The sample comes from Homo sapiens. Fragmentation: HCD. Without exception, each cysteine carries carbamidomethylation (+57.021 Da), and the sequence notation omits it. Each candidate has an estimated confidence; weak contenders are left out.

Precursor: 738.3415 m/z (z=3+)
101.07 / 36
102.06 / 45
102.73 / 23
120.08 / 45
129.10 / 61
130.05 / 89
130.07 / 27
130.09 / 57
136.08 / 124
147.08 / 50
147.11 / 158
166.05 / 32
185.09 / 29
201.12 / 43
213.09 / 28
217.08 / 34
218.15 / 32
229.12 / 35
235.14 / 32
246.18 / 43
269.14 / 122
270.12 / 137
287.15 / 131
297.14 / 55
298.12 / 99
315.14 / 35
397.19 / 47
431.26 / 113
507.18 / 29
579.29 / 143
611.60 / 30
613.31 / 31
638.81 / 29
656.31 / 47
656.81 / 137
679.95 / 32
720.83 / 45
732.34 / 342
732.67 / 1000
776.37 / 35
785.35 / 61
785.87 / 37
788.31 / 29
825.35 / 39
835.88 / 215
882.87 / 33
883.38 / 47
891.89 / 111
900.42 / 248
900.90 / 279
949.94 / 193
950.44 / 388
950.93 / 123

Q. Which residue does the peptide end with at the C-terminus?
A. Lysine (K)

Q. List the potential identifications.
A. QWVETEESREYTEDGQVK (0.99)

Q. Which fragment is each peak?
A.
y1	147.11
y2	246.18
y4	431.26
y7	776.37
y11++	656.31
y12++	720.83
y13++	785.35
y14++	835.88
y15++	900.42
y16++	949.94
b2	315.14
b14++	891.89
y1-H2O	129.10
y1-NH3	130.09
b2-H2O	297.14
b2-NH3	298.12
b3-NH3	397.19
b13-H2O++	825.35
b14-H2O++	882.87
a1	101.07
a2	287.15
prec-H2O+++	732.34
prec-NH3+++	732.67
int. VE-CO	201.12
int. ES	217.08
int. VE	229.12
imm(E)	102.06
imm(Y)	136.08
y16++ isotope	950.44

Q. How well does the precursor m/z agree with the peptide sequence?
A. The mass error is +4.8 ppm, as the calculated m/z is 738.3379.